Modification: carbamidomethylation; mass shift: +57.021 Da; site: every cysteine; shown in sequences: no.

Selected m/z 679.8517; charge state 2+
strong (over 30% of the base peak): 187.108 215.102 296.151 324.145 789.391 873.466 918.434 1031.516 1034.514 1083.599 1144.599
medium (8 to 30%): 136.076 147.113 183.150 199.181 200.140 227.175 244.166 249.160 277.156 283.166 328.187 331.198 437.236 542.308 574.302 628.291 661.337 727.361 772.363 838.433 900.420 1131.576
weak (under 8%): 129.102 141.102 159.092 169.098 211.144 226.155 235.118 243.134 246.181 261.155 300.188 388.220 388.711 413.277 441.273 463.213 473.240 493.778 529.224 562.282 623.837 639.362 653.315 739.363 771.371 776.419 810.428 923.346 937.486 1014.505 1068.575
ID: N[+0.9840]VILEQSWGSPK
Estimated confidence: 0.98
Molecular formula: C61H95N15O20
Mass error: +0.8 ppm
Intensity explained: 53%
Bond coverage: 10 of 11
Peak identities: y1-H2O (129.10); y1 (147.11); imm. W (159.09); a2 (187.11); internal IL-CO (199.18); b2 (215.10); y2-H2O (226.16); internal IL (227.18); internal LE (243.13); y2 (244.17); a3 (300.19); b3 (328.19); y3 (331.20); y4 (388.22); a4 (413.28); b4 (441.27); y5 (574.30); y6 (661.34); y7-NH3 (772.36); y7 (789.39); y8-H2O (900.42); y8 (918.43); y9 (1031.52); y10 (1144.60)

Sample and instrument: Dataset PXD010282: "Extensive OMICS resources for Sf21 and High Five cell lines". Species in the dataset: Spodoptera frugiperda and Trichoplusia ni. Experimental condition: strain: High Five; material: cells; extract: tryptic peptides, high pH reversed-phase prefractionated; method: MaxQuant Andromeda peak list, HCD FTMS. The protease here was trypsin. The peak lists were processed by MaxQuant, which moves fragments of known charge to their 1+ m/z.